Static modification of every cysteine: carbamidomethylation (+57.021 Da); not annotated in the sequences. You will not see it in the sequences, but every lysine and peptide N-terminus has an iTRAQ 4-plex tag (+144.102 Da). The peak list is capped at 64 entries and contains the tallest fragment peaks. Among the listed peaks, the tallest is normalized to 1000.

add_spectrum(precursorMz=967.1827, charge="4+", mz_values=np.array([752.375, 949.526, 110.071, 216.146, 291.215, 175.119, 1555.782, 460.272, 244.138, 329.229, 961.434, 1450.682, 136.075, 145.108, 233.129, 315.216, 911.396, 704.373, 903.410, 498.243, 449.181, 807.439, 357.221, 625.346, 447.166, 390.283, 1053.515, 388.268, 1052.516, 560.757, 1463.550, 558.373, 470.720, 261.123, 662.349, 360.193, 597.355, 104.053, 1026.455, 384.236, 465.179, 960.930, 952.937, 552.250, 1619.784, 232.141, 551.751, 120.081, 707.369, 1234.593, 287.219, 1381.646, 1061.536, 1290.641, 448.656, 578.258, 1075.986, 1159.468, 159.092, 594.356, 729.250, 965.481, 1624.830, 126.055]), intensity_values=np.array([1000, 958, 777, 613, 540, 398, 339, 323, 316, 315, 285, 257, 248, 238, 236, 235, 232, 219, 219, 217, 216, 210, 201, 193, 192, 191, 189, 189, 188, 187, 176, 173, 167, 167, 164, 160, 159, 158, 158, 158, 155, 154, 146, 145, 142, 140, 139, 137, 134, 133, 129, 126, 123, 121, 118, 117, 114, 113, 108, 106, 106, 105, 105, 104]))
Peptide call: AIMMASQSLM[+15.9949]CGHQDVMVAGGMESMSNVPYVMSR, leaning, 75%; else AIMMASQSLMCGHQDVM[+15.9949]VAGGMESMSNVPYVMSR, doubtful, 5%
The doubt is over which residue is modified.
Protein: Acetyl-CoA acetyltransferase, mitochondrial (Acat1, Q8QZT1)
Protein's organism: Mus musculus
Marked peaks (top candidate): 175.119 y1, 752.375 y6, 965.481 y8, 1052.516 y9, 216.146 b1, 329.229 b2, 460.272 b3, 662.349 b5, 911.396 b15++, 960.930 b16++, 1026.455 b17++, 1075.986 b18++, 244.138 y2-H2O, 360.193 VPY internal, 104.053 imm M, 110.071 imm H, 136.075 imm Y, 145.108 intact tag, 961.434 b16++ 13C, 1053.515 y9 13C

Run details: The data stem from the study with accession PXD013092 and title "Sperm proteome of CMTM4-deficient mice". The biological source of the sample is Mus musculus. Recorded for this sample: material: sperm; itraq mix: Cmtm4 knockout and wild type. The peptides result from digestion with trypsin. What were the spectra measured on? Q Exactive.